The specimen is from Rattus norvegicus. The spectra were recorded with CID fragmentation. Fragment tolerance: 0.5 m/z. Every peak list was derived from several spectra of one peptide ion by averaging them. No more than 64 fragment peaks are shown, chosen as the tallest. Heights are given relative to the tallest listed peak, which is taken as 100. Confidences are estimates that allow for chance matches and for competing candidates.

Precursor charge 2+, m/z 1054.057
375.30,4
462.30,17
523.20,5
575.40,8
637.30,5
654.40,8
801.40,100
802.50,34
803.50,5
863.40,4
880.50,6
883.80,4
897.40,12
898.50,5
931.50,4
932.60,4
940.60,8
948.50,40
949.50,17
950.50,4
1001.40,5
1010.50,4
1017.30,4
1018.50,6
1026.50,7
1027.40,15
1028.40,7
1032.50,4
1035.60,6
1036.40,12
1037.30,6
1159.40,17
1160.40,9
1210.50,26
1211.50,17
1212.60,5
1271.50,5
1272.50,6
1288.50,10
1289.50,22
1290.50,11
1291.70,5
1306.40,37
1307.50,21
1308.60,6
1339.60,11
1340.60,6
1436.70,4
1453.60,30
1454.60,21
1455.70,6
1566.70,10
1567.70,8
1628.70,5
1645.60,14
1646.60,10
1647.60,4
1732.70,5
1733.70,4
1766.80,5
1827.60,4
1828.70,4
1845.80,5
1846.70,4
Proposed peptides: {"NILSLINEFDFPELSISR": "99%"}
Modified residues: none | Cleavages seen: 12 of 17 | Source protein: Sodium-dependent neutral amino acid transporter B(0)AT3 (Slc6a18, Q62687) | Organism: Rattus norvegicus | Order not fixed by the main ion series: N1-I2, S4-L5, F9-D10, P12-E13, S17-R18
Peaks accounted for: 375.30 y3, 462.30 y4, 523.20 b5-H2O, 575.40 y5, 637.30 b6-NH3, 654.40 b6, 801.40 y7, 802.50 y7 isotope, 880.50 b8-NH3, 883.80 y15 2+, 897.40 b8, 898.50 b8 isotope, 940.60 y16 2+, 948.50 y8, 949.50 y8 isotope, 1026.50 b9-H2O, 1027.40 b9-NH3, 1028.40 b9-NH3 isotope, 1159.40 b10, 1160.40 b10 isotope, 1210.50 y10, 1211.50 y10 isotope, 1288.50 b11-H2O, 1289.50 b11-NH3, 1290.50 b11-NH3 isotope, 1306.40 b11, 1307.50 b11 isotope, 1339.60 y11, 1340.60 y11 isotope, 1436.70 y12-NH3, 1453.60 y12, 1454.60 y12 isotope, 1566.70 y13, 1567.70 y13 isotope, 1628.70 b14-NH3, 1645.60 b14, 1646.60 b14 isotope, 1732.70 b15, 1733.70 b15 isotope, 1766.80 y15, 1845.80 b16, 1846.70 b16 isotope